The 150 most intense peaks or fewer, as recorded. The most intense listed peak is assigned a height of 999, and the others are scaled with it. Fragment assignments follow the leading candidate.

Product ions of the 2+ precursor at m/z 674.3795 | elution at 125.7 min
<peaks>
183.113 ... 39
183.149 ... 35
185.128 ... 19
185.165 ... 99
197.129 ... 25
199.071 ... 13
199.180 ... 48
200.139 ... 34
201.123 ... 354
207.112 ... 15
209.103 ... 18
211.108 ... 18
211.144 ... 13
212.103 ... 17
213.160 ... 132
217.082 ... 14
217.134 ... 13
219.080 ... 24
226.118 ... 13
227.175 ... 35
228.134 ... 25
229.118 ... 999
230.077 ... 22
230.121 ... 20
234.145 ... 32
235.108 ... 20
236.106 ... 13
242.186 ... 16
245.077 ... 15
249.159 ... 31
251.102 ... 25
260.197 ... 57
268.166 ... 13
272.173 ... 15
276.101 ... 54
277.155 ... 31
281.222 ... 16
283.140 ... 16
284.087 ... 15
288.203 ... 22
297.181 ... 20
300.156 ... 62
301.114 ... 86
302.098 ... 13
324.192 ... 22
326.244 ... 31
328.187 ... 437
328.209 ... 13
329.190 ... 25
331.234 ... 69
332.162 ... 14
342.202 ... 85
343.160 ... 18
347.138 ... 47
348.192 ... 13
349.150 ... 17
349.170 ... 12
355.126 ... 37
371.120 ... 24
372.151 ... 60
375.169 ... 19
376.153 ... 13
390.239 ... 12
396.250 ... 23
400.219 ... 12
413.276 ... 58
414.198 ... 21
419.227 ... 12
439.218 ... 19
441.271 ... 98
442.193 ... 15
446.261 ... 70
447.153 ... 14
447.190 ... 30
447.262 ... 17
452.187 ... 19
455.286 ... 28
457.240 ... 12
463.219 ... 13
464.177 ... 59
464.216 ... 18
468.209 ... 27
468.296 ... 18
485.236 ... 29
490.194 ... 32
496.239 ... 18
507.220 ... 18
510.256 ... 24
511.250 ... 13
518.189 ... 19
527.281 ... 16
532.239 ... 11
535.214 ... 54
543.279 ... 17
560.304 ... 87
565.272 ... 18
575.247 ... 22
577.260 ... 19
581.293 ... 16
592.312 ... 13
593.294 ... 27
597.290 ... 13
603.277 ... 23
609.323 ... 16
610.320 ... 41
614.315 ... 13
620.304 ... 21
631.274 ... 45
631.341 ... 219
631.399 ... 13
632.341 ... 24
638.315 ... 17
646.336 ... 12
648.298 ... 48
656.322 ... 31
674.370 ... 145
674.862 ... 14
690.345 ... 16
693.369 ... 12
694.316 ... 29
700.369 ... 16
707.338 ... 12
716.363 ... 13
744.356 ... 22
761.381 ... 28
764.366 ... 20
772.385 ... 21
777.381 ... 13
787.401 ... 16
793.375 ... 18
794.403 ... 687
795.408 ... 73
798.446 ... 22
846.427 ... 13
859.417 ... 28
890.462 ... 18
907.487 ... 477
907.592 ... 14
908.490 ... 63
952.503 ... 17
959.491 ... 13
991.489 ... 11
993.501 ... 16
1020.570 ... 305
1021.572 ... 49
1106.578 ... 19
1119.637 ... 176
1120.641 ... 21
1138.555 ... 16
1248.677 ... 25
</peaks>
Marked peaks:
internal AL	185.128
internal VL-28	185.165
internal LI-28	199.180
a2	201.123
internal YA-28	207.112
b2-18	211.108
internal VL	213.160
internal LI	227.175
b2	229.118
internal ND	230.077
b2 13C	230.121
internal YA	235.108
y2-18	242.186
internal IY-28	249.159
y2	260.197
internal IY	277.155
internal DAL	300.156
internal AND	301.114
internal EVL-18	324.192
internal VLI	326.244
b3	328.187
b3 13C	329.190
y3	331.234
internal EVL	342.202
internal IYA	348.192
internal YAN	349.150
internal ANDA	372.151
internal LIY	390.239
a4	413.276
internal NDAL	414.198
b4	441.271
y4	446.261
y4 13C	447.262
internal EVLI	455.286
internal YAND	464.177
y5-17	543.279
y5	560.304
y6-17	614.315
y6	631.341
y6 13C	632.341
y7-17	777.381
y7	794.403
y7 13C	795.408
y8-17	890.462
y8	907.487
y8 13C	908.490
y9	1020.570
y9 13C	1021.572
y10	1119.637
y10 13C	1120.641
y11	1248.677
Leading candidate: VEVLIYANDALK
ID confidence: confident, 99%
PTMs: none
Theoretical neutral mass: 1346.7446 Da
Error: -0.1 ppm
Bond coverage: 10 of 11
Source protein: OmpA family protein (CT1353, Q8KCR0)
Position in protein: 210-221

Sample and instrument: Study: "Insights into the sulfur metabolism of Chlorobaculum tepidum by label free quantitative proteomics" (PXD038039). Source species: Chlorobaculum tepidum TLS. Experimental condition: material: whole cell lysate; time: 20 hours post incubation. The digestion used trypsin. The method of fragmentation was HCD.